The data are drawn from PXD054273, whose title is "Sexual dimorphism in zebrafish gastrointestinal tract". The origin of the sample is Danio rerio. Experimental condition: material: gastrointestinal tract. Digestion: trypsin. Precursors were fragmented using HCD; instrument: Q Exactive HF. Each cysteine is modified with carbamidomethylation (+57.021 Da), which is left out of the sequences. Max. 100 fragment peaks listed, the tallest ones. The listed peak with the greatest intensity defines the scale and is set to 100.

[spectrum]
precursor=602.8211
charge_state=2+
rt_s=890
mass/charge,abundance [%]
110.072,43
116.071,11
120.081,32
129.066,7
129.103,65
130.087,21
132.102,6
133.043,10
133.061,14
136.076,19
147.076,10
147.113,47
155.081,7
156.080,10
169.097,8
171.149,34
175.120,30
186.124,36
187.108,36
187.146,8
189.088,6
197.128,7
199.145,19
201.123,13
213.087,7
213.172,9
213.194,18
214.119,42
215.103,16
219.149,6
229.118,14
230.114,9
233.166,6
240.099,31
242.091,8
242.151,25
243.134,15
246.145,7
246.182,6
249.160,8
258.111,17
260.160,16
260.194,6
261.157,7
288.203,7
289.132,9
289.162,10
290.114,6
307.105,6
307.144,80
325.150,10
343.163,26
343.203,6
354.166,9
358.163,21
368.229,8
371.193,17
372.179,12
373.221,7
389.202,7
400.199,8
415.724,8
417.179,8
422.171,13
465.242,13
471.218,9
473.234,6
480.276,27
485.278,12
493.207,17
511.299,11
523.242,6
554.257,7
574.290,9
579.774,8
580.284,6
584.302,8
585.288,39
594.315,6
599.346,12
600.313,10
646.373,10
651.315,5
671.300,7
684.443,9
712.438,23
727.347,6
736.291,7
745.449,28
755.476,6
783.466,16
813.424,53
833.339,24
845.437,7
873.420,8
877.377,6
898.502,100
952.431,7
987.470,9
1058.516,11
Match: IRDTIIADCK (0.98)
Modified residues: only the fixed ones
Chemical formula: C50H89N15O17S
Precursor error: -0.4 ppm
Matched intensity: 28%
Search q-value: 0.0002
Source protein: Syntaxin-binding protein 3 (stxbp3, Q6PD84)
Position in protein: 17-26
Protein's organism: Danio rerio
Fragment matches: y1 147.11; y2 307.14; y3 422.17; y4 493.21; b5 599.35; b6 712.44; b7 783.47; b8 898.50; b9 1058.52; y1-H2O 129.10; y1-NH3 130.09; y2-H2O 289.13; y2-NH3 290.11; a6 684.44; a7 755.48; prec-NH3^2 594.32; imm C(cam) 133.04